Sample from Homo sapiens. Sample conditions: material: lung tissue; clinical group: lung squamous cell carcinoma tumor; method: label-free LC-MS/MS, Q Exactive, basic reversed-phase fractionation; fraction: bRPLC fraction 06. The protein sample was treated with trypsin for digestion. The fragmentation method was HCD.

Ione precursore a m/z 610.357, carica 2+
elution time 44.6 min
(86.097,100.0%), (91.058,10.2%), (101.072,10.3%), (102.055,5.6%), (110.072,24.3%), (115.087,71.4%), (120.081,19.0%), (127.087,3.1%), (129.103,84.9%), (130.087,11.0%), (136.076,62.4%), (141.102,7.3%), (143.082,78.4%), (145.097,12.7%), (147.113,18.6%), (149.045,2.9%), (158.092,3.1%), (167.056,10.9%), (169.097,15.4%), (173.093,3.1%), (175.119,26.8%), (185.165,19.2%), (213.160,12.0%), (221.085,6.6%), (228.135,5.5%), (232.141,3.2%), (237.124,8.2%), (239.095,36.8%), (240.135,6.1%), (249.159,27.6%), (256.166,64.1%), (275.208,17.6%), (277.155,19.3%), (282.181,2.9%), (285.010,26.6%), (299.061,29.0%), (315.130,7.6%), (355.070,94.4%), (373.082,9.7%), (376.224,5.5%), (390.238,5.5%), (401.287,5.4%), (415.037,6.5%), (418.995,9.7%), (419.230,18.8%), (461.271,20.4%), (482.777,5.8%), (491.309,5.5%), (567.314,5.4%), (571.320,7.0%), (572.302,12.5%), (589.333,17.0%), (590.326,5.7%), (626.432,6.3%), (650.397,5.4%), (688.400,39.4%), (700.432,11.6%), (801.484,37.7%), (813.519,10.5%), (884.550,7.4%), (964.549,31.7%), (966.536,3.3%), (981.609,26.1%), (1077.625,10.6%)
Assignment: (+43.01)-VLYLVQGEKK, probability 0.99
Chemical formula: C56H94N14O16 | Matched intensity: 64% | Taxon: Homo sapiens | Residues whose order the peaks leave open: G7-E8
Fragment matches:
mz,ion
86.097,imm(L/I)
129.103,y1-H2O
143.082,b1
115.087,a1
256.166,b2
136.076,imm(Y)
688.400,y6
801.484,y7
964.549,y8
249.159,int LY-CO
461.271,y4
277.155,int LY
185.165,int LV-CO
419.230,b3
147.113,y1
275.208,y2
589.333,y5
572.302,y5-NH3
213.160,int LV
130.087,y1-NH3
1077.625,y9
101.072,imm(Q)
315.130,int QGE
571.320,y5-H2O
482.777,y8(2+)
102.055,imm(E)
228.135,int VQ
390.238,int LYL
376.224,int YLV